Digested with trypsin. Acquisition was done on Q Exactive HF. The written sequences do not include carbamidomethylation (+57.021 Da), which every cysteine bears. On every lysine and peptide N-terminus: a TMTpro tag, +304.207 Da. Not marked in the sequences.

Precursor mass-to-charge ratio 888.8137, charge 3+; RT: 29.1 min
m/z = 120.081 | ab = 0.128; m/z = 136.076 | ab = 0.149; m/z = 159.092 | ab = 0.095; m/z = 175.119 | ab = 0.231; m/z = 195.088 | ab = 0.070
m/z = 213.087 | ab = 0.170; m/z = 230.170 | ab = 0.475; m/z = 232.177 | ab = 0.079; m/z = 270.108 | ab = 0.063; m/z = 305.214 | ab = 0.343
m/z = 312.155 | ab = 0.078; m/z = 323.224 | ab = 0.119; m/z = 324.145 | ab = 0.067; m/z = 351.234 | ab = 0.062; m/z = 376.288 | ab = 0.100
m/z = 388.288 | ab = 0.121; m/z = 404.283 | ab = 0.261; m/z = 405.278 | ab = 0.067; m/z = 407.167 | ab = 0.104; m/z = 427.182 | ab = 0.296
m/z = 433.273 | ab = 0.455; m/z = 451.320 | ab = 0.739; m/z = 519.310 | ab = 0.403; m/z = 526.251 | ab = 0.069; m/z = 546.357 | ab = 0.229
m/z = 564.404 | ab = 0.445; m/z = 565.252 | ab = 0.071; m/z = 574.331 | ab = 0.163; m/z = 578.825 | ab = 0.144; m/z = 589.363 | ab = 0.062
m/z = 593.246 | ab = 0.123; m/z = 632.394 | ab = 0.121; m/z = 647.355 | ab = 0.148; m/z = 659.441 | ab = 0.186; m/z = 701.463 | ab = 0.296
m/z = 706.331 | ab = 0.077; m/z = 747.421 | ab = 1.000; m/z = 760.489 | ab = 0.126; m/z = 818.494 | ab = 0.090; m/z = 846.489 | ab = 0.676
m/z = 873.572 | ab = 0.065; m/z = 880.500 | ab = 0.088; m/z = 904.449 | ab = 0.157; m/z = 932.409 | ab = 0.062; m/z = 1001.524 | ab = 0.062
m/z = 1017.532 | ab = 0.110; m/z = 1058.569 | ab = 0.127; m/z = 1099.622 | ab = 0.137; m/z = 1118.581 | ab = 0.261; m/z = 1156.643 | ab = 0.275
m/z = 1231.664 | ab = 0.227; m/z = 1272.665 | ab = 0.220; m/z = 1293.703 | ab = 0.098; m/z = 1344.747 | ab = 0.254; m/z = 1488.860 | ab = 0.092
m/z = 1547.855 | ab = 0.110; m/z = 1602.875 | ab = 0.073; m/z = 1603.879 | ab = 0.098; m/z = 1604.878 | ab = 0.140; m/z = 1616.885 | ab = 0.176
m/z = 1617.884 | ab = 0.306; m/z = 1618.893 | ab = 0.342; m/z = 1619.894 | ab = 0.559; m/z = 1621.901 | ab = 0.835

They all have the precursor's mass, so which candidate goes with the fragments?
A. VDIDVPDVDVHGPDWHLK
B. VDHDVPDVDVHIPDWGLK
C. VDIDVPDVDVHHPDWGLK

Selected: A, VDIDVPDVDVHGPDWHLK. b and y ions with a match: 16 for A, 4 for B and 13 for C.

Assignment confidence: 0.99
Interpreted peaks: 451.320: y1, 564.404: y2, 701.463: y3, 351.234: y3(2+), 1099.622: y6, 1156.643: y7, 578.825: y7(2+), 1293.703: y8, 647.355: y8(2+), 404.283: b1, 519.310: b2, 632.394: b3, 747.421: b4, 846.489: b5, 1058.569: b7, 1272.665: b9, 376.288: a1, 818.494: a5, 270.108: internal GPD, 312.155: internal DVP, 407.167: internal HGPD, 427.182: internal DVPD, 526.251: internal PDVDV, 159.092: immonium W, 305.214: tag ion